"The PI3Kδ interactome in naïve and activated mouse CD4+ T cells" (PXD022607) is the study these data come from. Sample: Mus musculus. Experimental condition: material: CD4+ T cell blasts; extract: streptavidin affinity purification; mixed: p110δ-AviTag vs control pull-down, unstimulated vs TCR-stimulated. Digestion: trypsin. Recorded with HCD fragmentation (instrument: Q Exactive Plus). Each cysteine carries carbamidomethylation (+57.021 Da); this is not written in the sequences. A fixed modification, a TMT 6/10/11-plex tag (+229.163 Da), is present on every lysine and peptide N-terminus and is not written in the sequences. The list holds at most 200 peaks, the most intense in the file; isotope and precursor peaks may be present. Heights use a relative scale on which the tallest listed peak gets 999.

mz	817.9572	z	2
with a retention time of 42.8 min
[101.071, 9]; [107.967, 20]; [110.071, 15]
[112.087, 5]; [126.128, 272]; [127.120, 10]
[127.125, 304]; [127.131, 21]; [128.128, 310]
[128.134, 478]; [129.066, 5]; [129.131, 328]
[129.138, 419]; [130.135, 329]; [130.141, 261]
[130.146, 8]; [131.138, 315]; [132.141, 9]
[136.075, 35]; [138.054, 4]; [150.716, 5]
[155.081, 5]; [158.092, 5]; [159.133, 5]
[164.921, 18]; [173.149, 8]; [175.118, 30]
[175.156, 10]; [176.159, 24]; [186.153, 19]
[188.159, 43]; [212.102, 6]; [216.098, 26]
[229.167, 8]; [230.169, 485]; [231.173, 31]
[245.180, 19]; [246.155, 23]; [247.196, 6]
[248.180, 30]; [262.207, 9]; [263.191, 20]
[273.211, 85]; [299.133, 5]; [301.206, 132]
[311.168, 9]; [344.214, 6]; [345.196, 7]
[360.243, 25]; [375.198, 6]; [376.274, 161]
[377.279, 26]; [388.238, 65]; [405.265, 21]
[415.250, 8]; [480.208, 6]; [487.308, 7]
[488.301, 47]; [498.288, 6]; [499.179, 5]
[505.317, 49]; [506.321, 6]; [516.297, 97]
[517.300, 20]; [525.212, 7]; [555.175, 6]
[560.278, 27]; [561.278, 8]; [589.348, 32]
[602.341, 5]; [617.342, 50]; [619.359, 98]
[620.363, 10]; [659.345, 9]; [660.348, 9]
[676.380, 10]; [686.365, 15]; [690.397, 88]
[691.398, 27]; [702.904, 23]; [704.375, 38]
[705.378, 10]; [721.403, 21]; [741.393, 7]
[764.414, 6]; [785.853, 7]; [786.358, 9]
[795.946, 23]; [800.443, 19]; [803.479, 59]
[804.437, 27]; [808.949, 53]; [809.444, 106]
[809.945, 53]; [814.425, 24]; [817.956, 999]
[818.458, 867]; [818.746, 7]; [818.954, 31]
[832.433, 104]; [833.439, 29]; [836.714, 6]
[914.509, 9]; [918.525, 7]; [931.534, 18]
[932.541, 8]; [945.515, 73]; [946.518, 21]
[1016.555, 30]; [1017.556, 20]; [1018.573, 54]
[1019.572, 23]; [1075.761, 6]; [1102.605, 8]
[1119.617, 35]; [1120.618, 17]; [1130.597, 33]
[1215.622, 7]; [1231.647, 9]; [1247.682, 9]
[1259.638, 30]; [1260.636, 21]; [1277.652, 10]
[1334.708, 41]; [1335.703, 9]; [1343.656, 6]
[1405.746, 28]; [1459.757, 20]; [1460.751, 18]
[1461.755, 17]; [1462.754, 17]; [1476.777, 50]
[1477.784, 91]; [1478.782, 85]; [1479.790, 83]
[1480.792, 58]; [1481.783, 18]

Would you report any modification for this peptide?
No, nothing to report.

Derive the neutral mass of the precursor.
A neutral mass of 1633.900 Da follows from (m/z − 1.00728) × 2.

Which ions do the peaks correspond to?
376.274: y1, 505.317: y2, 619.359: y3, 690.397: y4, 803.479: y5, 931.534: y6, 1018.573: y7, 1119.617: y8, 1247.682: y9, 1334.708: y10, 301.206: b1, 388.238: b2, 516.297: b3, 617.342: b4, 704.375: b5, 832.433: b6, 945.515: b7, 1016.555: b8, 1130.597: b9, 1259.638: b10, 487.308: y2-H2O, 914.509: y6-NH3, 659.345: y10-NH3^2, 498.288: b3-H2O, 686.365: b5-H2O, 814.425: b6-H2O, 273.211: a1, 360.243: a2, 488.301: a3, 589.348: a4, 676.380: a5, 804.437: a6, 1102.605: a9, 1231.647: a10, 808.949: precursor-H2O^2, 809.444: precursor-NH3^2, 817.956: precursor^2, 216.098: internal-SQ, 101.071: imm Q, 230.169: cleaved tag, 126.128: tag reporter, 127.120: tag reporter, 127.125: tag reporter, 127.131: tag reporter, 128.128: tag reporter, 128.134: tag reporter, 129.131: tag reporter, 129.138: tag reporter, 130.135: tag reporter, 130.141: tag reporter, 130.146: tag reporter, 131.138: tag reporter, 132.141: tag reporter iso1, 231.173: cleaved tag iso1, 377.279: y1 iso1, 506.321: y2 iso1, 517.300: b3 iso1, 620.363: y3 iso1, 691.398: y4 iso1, 705.378: b5 iso1, 809.945: precursor-NH3^2 iso1, 818.458: precursor^2 iso1, 818.954: precursor^2 iso2, 833.439: b6 iso1, 932.541: y6 iso1, 946.518: b7 iso1, 1017.556: b8 iso1, 1019.572: y7 iso1, 1120.618: y8 iso1, 1260.636: b10 iso1, 1335.703: y10 iso1

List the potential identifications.
ASQTSQLANEK
Estimated probability: 99%
Other possibilities: nothing close

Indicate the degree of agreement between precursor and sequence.
By calculation the m/z is 817.9593, which means an error of -2.6 ppm.

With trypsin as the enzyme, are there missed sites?
Zero.

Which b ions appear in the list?
b1, b2, b3, b4, b5, b6, b7, b8, b9 and b10.

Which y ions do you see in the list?
y1, y2, y3, y4, y5, y6, y7, y8, y9 and y10.